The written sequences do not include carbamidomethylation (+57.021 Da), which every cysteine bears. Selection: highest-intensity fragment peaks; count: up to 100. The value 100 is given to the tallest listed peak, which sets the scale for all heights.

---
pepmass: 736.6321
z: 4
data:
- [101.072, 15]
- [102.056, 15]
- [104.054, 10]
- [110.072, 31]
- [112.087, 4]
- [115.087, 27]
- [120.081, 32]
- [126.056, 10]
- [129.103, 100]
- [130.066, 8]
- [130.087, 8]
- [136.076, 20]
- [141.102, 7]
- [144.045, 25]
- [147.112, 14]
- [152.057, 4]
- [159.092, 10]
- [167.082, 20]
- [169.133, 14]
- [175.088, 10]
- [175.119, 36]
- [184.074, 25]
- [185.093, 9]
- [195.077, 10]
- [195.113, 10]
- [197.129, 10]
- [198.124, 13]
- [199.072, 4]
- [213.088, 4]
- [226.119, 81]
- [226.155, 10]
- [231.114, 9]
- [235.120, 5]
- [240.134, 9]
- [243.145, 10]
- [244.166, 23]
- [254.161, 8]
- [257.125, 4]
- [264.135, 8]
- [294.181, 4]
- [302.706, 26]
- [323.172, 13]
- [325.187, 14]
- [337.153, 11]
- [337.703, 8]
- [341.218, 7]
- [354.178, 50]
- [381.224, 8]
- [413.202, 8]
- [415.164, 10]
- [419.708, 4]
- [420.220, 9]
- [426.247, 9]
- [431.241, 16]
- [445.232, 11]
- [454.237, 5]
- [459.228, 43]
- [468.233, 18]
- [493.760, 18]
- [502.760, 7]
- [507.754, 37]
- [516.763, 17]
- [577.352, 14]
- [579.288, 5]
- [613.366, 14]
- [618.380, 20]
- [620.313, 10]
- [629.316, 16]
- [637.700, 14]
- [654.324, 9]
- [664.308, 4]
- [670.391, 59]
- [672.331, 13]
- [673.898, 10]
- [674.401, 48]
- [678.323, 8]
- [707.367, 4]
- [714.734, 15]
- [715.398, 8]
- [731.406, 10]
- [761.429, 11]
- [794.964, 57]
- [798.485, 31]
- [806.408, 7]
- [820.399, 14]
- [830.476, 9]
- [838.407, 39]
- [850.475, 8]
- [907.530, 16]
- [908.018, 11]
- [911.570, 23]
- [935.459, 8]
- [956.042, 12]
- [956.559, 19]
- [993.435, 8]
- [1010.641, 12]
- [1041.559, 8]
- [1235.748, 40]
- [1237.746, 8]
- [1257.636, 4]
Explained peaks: [(175.119, "y1 +R"), (613.366, "y5"), (670.391, "y6 +G"), (798.485, "y7 +K"), (911.570, "y8 +I"), (1010.641, "y9 +V"), (1235.748, "y11 +PQ"), (618.380, "y11^2+"), (794.964, "y14^2+ +PQQ"), (907.530, "y16^2+ +PQ"), (956.042, "y17^2+ +P"), (637.700, "y17^3+"), (672.331, "b5"), (673.898, "y12-NH3^2+"), (850.475, "y15-NH3^2+"), (240.134, "b2-H2O"), (185.093, "b3-H2O^2+"), (654.324, "b5-H2O"), (838.407, "b7-H3PO4"), (419.708, "b7-H3PO4^2+"), (935.459, "b8-H3PO4"), (468.233, "b8-H3PO4^2+"), (516.763, "b9-H3PO4^2+"), (1257.636, "b11-H3PO4"), (629.316, "b11-H3PO4^2+"), (102.056, "a1"), (323.172, "int(PPQ)"), (325.187, "int(PQV)"), (341.218, "int(QVI)"), (354.178, "int(QPQ)"), (420.220, "int(PPPQ)"), (579.288, "int(PQPQQ)"), (101.072, "Q immonium"), (112.087, "R-NH3 immonium"), (908.018, "y16^2+ 13C"), (956.559, "y17^2+ 13C")]
Match: EKEREPS(+79.97)PPPQPQQPQVIKGPVIER
Estimated probability: 99%
Calculated monoisotopic mass: 2942.5015 Da
Precursor mass error: -0.8 ppm
Bond coverage: 11 of 24

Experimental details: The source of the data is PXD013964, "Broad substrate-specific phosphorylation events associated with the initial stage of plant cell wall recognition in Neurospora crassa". Material from Neurospora crassa was analysed. Sample conditions: strain: FGSC 2489; genotype: wild type; medium: Vogel's salts, pre-grown on 2% sucrose; treatment: D-galacturonic acid + L-rhamnose; dose: 1 mM each; time: 2 minute; extract: IMAC phosphopeptide enrichment. Source instrument: Q Exactive.